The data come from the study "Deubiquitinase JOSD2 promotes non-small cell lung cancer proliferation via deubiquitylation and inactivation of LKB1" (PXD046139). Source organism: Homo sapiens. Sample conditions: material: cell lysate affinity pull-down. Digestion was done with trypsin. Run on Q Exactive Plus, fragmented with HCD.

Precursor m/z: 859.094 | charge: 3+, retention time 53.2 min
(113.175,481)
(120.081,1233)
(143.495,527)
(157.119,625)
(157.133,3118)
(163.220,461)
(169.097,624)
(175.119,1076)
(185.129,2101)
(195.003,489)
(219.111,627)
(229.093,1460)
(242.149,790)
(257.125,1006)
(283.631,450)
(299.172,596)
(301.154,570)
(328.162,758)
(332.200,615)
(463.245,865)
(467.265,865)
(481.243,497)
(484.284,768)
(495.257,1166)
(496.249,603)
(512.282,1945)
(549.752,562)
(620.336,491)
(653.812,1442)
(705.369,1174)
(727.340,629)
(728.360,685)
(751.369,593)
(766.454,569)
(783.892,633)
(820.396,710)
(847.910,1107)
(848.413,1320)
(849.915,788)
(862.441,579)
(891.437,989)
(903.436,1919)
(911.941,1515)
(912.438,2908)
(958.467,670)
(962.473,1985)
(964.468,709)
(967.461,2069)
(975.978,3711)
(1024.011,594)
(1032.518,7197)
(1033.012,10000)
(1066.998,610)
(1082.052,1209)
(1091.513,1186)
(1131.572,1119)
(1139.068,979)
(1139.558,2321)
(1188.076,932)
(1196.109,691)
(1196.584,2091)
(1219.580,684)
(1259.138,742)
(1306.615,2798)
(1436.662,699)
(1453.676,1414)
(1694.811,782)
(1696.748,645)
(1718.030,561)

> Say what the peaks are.
y(1) +R 175.119
y(3) +C(cam)K 463.245
y(5) +EI 705.369
y(6) +D 820.396
y(7) +A 891.437
y(8) +A 962.473
y(9) +E 1091.513
y(10) +Q 1219.580
y(11) +S 1306.615
y(11)^2 653.812
y(12) +F 1453.676
y(12)^2 727.340
y(13)^2 +L 783.892
y(14) +Q 1694.811
y(14)^2 847.910
y(15)^2 +Q 911.941
y(16)^2 +Q 975.978
y(17)^2 +L 1032.518
y(18)^2 +V 1082.052
y(19)^2 +N 1139.068
y(20)^2 +N 1196.109
b(2) +AL 185.129
b(3) +N 299.172
b(5) +NV 512.282
y(12)-NH3 1436.662
y(15)-NH3^2 903.436
y(16)-NH3^2 967.461
y(17)-NH3^2 1024.011
b(5)-NH3 495.257
a(2) 157.133
int. NN 229.093
int. LQ 242.149
int. QQ 257.125
int. NNV 328.162
imm. F 120.081
y(14)^2 13C 848.413
y(15)^2 13C 912.438
y(17)^2 13C 1033.012

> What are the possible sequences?
  ALNNVLQQQLFSQEAADEIC(cam)KR	fairly high

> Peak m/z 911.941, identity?
The annotation at m/z 911.941 is y(15)^2, which stands for the last 15 residues (QQLFSQEAADEICKR), charge 2+.

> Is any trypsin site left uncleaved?
n = 1; after K21.

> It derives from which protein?
Josephin-2 (JOSD2, Q8TAC2), residues 28 to 49.

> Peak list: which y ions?
y1, y3, y5, y6, y7, y8, y9, y10, y11, y12, y13, y14, y15, y16, y17, y18, y19 and y20.